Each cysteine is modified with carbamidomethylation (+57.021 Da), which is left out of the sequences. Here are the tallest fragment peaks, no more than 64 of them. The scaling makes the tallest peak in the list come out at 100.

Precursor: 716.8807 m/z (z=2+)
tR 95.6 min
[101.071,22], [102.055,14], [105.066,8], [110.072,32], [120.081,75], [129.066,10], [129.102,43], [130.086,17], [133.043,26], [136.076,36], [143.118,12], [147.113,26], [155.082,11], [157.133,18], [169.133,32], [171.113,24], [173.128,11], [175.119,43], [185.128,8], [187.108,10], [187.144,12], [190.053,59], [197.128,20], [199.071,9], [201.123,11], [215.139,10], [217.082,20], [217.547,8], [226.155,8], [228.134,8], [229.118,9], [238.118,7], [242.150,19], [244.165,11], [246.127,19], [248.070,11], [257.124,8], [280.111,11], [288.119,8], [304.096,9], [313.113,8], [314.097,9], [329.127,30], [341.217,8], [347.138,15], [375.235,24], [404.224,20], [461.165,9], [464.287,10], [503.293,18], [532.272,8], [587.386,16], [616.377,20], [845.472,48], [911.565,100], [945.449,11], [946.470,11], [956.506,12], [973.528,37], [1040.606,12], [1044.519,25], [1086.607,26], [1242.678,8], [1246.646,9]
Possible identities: {"VSCLQEELVSLR": "90%"}
Chemical formula: C60H105N17O21S; Theoretical neutral mass: 1431.7392 Da; Mass error: +5.4 ppm; Intensity explained: 27%; Cleavages seen: 7 of 11; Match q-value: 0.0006; Source protein: Microtubule-actin cross-linking factor 1 (macf1a, A0A8P4KRF0); Organism: Dicentrarchus labrax; Observed mass: 1431.747 Da
Peak identities:
  101.07 immonium Q
  102.06 immonium E
  133.04 immonium C(cam)
  175.12 y1
  187.11 b2
  329.13 b3-H2O
  347.14 b3
  375.24 y3
  587.39 y5
  845.47 y7
  956.51 y8-NH3
  973.53 y8
  1086.61 y9
  1246.65 y10

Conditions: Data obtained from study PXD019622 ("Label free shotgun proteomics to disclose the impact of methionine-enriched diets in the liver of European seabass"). The specimen is from Dicentrarchus labrax. Sample details: material: liver; time: 85 days of feeding. Cleaved with trypsin. Instrument for these spectra: Q Exactive.